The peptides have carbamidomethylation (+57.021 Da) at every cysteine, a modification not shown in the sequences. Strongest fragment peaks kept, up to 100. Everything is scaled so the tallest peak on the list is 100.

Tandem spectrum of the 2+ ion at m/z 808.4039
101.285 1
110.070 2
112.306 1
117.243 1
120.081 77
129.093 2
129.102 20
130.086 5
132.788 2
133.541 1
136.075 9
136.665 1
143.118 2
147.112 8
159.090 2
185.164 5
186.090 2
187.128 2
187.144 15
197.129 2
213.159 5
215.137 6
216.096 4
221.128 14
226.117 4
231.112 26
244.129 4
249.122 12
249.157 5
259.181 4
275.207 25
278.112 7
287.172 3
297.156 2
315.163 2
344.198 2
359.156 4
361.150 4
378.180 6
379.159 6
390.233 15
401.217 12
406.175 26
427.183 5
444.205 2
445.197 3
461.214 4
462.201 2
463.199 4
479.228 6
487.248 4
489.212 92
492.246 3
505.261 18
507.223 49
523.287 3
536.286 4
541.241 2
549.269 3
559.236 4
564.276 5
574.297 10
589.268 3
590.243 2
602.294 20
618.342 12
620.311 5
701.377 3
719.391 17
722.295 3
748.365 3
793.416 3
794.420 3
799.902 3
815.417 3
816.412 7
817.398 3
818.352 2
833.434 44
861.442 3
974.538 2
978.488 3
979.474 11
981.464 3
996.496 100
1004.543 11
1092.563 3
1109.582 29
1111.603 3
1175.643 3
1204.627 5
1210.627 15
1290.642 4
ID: [Gln->pyro-Glu]-QFFTLYNTLDDKK
Match confidence: 0.99
Molecular formula: C76H110N16O23
Monoisotopic mass: 1614.7930 Da
Precursor mass error: +0.2 ppm
Share of listed intensity explained: 81%
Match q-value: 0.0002
Observed mass: 1614.793 Da
Marked peaks: y1 at 147.112; y2 at 275.207; y3 at 390.233; y4 at 505.261; y5 at 618.342; y6 at 719.391; y7 at 833.434; y8 at 996.496; y9 at 1109.582; y10 at 1210.627; b3 at 406.175; b4 at 507.223; b5 at 620.311; y1-H2O at 129.102; y1-NH3 at 130.086; y4-H2O at 487.248; y6-H2O at 701.377; y7-H2O at 815.417; y7-NH3 at 816.412; y8-H2O at 978.488; y8-NH3 at 979.474; y9-NH3 at 1092.563; b4-H2O at 489.212; b5-H2O at 602.294; a2 at 231.112; a3 at 378.180; a4 at 479.228; int(TL-CO) at 187.144; int(TL-H2O) at 197.129; int(TL) at 215.137; int(NT) at 216.096; int(FT-CO) at 221.128; int(DK) at 244.129; int(FT) at 249.122; int(YN) at 278.112; int(DDK) at 359.156; int(YNT-H2O) at 361.150; int(YNT) at 379.159; int(NTLD) at 444.205; int(TLYN) at 492.246; immonium F at 120.081; immonium Y at 136.075

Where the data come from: Proteolysis: trypsin. Spectra from Orbitrap Fusion Lumos.